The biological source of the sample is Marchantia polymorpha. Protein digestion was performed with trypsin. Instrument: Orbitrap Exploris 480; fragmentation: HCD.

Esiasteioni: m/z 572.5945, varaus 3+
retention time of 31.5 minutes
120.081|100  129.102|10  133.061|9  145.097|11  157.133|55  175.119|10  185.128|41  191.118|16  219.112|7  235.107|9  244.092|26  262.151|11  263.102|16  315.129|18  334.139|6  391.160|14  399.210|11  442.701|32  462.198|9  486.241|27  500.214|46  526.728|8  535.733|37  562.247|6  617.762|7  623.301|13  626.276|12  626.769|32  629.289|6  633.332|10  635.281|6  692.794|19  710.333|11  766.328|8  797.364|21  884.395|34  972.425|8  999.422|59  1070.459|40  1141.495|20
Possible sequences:
  LAFDQAAN[+0.9840]SSSHSHSR, 99%
Modified residues: deamidation on N8 | Chemical formula: C70H106N24O27 | Theoretical neutral mass: 1714.7659 Da | Intensity explained: 94% | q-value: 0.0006 | Order not shown by the fragments: L1-A2
Ions assigned:
120.081: imm F
157.133: a(2)
175.119: y(1)
185.128: b(2)
191.118: int. AF-CO
219.112: int. AF
235.107: int. FD-CO
244.092: int. DQ
262.151: y(2)
263.102: int. FD
315.129: int. DQA
334.139: int. AFD
391.160: int. FDQ
399.210: y(3)
442.701: y(8)^2
462.198: y(13)^3
486.241: y(4)
500.214: y(9)^2
526.728: y(10)-H2O^2
535.733: y(10)^2
562.247: y(11)-H2O^2
623.301: y(5)
626.276: y(12)-H2O^2
626.769: y(12)-NH3^2
629.289: b(6)-NH3
635.281: y(12)^2
692.794: y(13)^2
710.333: y(6)
766.328: y(14)^2
797.364: y(7)
884.395: y(8)
999.422: y(9)
1070.459: y(10)
1141.495: y(11)